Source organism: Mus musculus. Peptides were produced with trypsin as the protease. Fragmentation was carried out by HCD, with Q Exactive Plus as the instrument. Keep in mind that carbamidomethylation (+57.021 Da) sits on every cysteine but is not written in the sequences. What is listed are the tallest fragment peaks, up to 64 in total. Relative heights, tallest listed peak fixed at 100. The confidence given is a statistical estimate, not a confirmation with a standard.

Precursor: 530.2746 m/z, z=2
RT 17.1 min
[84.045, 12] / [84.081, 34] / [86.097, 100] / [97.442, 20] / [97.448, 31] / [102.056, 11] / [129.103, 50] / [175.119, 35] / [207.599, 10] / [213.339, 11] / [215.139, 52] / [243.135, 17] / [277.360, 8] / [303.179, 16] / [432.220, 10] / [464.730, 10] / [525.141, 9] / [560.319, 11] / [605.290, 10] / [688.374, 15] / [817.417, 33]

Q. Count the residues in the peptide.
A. 8 residues long.

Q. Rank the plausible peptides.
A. IEEQKEQR (confidence 99%)

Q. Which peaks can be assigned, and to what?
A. 175.119 [y1 +R] | 303.179 [y2 +Q] | 432.220 [y3 +E] | 560.319 [y4 +K] | 688.374 [y5 +Q] | 817.417 [y6 +E] | 243.135 [b2 +IE] | 464.730 [y7-H2O^2] | 215.139 [a2] | 84.045 [Imm-E-H2O] | 84.081 [Imm-K-NH3] | 86.097 [Imm-L/I] | 102.056 [Imm-E]

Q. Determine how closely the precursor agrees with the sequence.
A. A theoretical m/z of 530.2751 puts the error at -0.9 ppm.

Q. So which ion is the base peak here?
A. The signal at m/z 86.097 corresponds to Imm-L/I, namely the immonium ion of leucine or isoleucine.